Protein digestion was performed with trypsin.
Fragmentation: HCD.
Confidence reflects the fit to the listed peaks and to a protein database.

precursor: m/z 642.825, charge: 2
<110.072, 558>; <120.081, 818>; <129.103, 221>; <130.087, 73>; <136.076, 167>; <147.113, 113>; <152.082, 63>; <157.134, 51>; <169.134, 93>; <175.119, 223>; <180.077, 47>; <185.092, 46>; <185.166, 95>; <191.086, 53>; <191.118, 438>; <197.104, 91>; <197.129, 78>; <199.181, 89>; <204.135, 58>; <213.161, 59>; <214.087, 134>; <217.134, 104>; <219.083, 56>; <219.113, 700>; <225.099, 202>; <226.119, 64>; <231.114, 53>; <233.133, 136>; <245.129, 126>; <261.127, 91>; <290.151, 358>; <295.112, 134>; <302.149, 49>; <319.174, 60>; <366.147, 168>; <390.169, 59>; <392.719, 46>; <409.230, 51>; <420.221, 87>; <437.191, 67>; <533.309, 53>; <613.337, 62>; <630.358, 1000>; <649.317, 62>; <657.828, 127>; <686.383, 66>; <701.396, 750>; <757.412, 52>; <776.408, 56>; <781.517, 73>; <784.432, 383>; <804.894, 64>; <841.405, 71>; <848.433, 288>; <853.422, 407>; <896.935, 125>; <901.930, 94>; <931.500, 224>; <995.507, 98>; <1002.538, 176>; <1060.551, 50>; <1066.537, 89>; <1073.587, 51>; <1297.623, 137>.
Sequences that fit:
1) FAAFM(+15.99)APLTSGR	confident, 99%
Theoretical neutral mass: 1283.6332 Da
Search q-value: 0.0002
Precursor neutral mass: 1283.635 Da
Fragment assignments: 175.119 is y(1); 319.174 is y(3); 420.221 is y(4); 533.309 is y(5); 630.358 is y(6); 701.396 is y(7); 848.433 is y(8); 995.507 is y(9); 1066.537 is y(10); 219.113 is b(2); 290.151 is b(3); 302.149 is y(3)-NH3; 613.337 is y(6)-NH3; 784.432 is y(8)-CH4SO; 931.500 is y(9)-CH4SO; 1002.538 is y(10)-CH4SO; 191.118 is a(2); 191.086 is internal M(+15.99)A-CO; 219.083 is internal M(+15.99)A; 295.112 is internal FM(+15.99); 366.147 is internal AFM(+15.99); 120.081 is imm F